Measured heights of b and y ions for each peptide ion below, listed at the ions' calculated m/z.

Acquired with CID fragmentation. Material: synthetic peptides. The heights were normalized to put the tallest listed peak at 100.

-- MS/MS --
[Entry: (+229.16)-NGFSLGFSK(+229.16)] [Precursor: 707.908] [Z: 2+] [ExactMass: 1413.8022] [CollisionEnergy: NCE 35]
344.213 = 26% <b1+>
376.276 = 25% <y1+>
401.235 = 24% <b2+>
463.308 = 44% <y2+>
548.303 = 50% <b3+>
610.376 = 22% <y3+>
635.335 = 49% <b4+>
667.398 = 100% <y4+>
748.419 = 43% <b5+>
780.482 = 33% <y5+>
805.441 = 25% <b6+>
867.514 = 61% <y6+>
952.509 = 28% <b7+>
1014.582 = 16% <y7+>
1039.541 = 17% <b8+>
1071.604 = 40% <y8+>

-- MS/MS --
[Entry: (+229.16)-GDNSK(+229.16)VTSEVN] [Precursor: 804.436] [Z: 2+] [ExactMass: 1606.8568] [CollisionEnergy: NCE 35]
402.219 = 11% <b2+>
480.779 = 5% <b5++>
516.262 = 4% <b3+>
530.314 = 11% <b6++>
546.809 = 2% <y8++>
580.837 = 8% <b7++>
624.353 = 11% <b8++>
688.875 = 97% <b9++>
738.409 = 100% <b10++>
960.551 = 4% <b5+>
1005.578 = 2% <y7+>
1059.620 = 3% <b6+>
1092.610 = 1% <y8+>
1206.653 = 7% <y9+>

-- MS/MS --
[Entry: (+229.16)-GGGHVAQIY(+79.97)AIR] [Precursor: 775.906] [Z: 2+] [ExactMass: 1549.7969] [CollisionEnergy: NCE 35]
287.192 = 9% <b1+>
288.203 = 4% <y2+>
344.213 = 10% <b2+>
354.703 = 1% <b6++>
359.240 = 8% <y3+>
401.235 = 19% <b3+>
418.732 = 20% <b7++>
457.728 = 3% <y7++>
475.274 = 19% <b8++>
507.263 = 2% <y8++>
538.294 = 60% <b4+>
575.792 = 3% <y9++>
596.789 = 50% <b9++>
602.270 = 30% <y4+>
604.303 = 7% <y10++>
632.814 = 45% <y11++>
637.362 = 78% <b5+>
688.850 = 18% <b11++>
708.399 = 45% <b6+>
715.354 = 40% <y5+>
836.458 = 42% <b7+>
843.412 = 4% <y6+>
914.450 = 100% <y7+>
949.542 = 37% <b8+>
1013.518 = 34% <y8+>
1150.577 = 19% <y9+>
1192.571 = 12% <b9+>
1207.598 = 8% <y10+>
1263.608 = 9% <b10+>
1264.620 = 14% <y11+>
1376.693 = 44% <b11+>

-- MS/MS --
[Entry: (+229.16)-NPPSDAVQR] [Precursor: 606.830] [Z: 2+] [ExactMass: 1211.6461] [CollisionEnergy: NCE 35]
175.119 = 6% <y1+>
303.178 = 3% <y2+>
344.213 = 78% <b1+>
402.246 = 1% <y3+>
435.227 = 8% <y8++>
441.266 = 10% <b2+>
473.283 = 100% <y4+>
538.319 = 3% <b3+>
588.310 = 74% <y5+>
625.351 = 7% <b4+>
675.342 = 2% <y6+>
740.378 = 84% <b5+>
772.395 = 8% <y7+>
811.415 = 13% <b6+>
869.448 = 93% <y8+>
910.483 = 17% <b7+>
1038.542 = 24% <b8+>

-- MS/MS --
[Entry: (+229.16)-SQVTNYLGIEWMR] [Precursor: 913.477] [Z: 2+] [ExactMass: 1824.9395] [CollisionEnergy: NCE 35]
306.159 = 1% <y2+>
317.202 = 8% <b1+>
445.261 = 24% <b2+>
452.739 = 1% <y7++>
492.239 = 28% <y3+>
544.329 = 17% <b3+>
591.292 = 1% <y9++>
621.281 = 16% <y4+>
641.816 = 1% <y10++>
645.377 = 10% <b4+>
691.350 = 1% <y11++>
734.365 = 5% <y5+>
755.380 = 1% <y12++>
759.420 = 23% <b5+>
791.387 = 25% <y6+>
904.471 = 100% <y7+>
922.483 = 23% <b6+>
1035.567 = 27% <b7+>
1067.534 = 14% <y8+>
1092.589 = 25% <b8+>
1181.577 = 15% <y9+>
1205.673 = 22% <b9+>
1282.625 = 35% <y10+>
1334.715 = 34% <b10+>
1381.693 = 14% <y11+>
1509.752 = 9% <y12+>
1520.795 = 4% <b11+>
1651.835 = 8% <b12+>

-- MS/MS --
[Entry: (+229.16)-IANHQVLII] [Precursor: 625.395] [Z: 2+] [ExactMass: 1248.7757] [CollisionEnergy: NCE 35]
397.230 = 13% <b5++>
446.764 = 37% <b6++>
503.306 = 100% <b7++>
559.848 = 71% <b8++>
665.393 = 3% <b4+>
793.452 = 2% <b5+>
892.520 = 3% <b6+>

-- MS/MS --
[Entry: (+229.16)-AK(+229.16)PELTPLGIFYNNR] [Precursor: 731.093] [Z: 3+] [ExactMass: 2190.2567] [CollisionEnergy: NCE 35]
301.207 = 4% <b1+>
329.736 = 18% <b2++>
378.263 = 2% <b3++>
403.205 = 3% <y3+>
442.225 = 6% <y7++>
442.784 = 92% <b4++>
498.767 = 5% <y8++>
499.326 = 56% <b5++>
547.293 = 8% <y9++>
549.850 = 91% <b6++>
566.268 = 14% <y4+>
597.817 = 3% <y10++>
598.376 = 8% <b7++>
654.918 = 30% <b8++>
658.465 = 14% <b2+>
683.429 = 44% <b9++>
713.337 = 33% <y5+>
739.971 = 27% <b10++>
767.407 = 2% <y13++>
813.505 = 22% <b11++>
826.421 = 14% <y6+>
883.442 = 62% <y7+>
884.561 = 26% <b4+>
895.037 = 7% <b12++>
946.036 = 15% <y14++>
952.058 = 4% <b13++>
996.526 = 22% <y8+>
997.645 = 18% <b5+>
1009.080 = 18% <b14++>
1093.579 = 100% <y9+>
1098.692 = 27% <b6+>
1194.627 = 16% <y10+>
1195.745 = 7% <b7+>
1307.711 = 14% <y11+>
1308.829 = 8% <b8+>
1365.851 = 1% <b9+>
1533.806 = 13% <y13+>

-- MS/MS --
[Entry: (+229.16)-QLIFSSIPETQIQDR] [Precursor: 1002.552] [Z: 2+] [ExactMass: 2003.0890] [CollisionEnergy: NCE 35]
358.229 = 39% <b1+>
418.204 = 2% <y3+>
445.222 = 1% <y7++>
471.313 = 50% <b2+>
531.289 = 6% <y4+>
550.291 = 2% <y9++>
584.397 = 57% <b3+>
593.807 = 1% <y10++>
637.323 = 7% <y11++>
659.347 = 8% <y5+>
731.465 = 41% <b4+>
760.395 = 32% <y6+>
767.399 = 5% <y13++>
818.497 = 38% <b5+>
823.941 = 5% <y14++>
889.437 = 15% <y7+>
905.529 = 46% <b6+>
986.490 = 100% <y8+>
1018.613 = 41% <b7+>
1099.574 = 23% <y9+>
1115.666 = 2% <b8+>
1186.606 = 36% <y10+>
1244.709 = 15% <b9+>
1273.638 = 48% <y11+>
1345.756 = 3% <b10+>
1420.707 = 61% <y12+>
1473.815 = 4% <b11+>
1533.791 = 30% <y13+>
1586.899 = 5% <b12+>
1646.875 = 21% <y14+>
1714.958 = 3% <b13+>
1829.985 = 26% <b14+>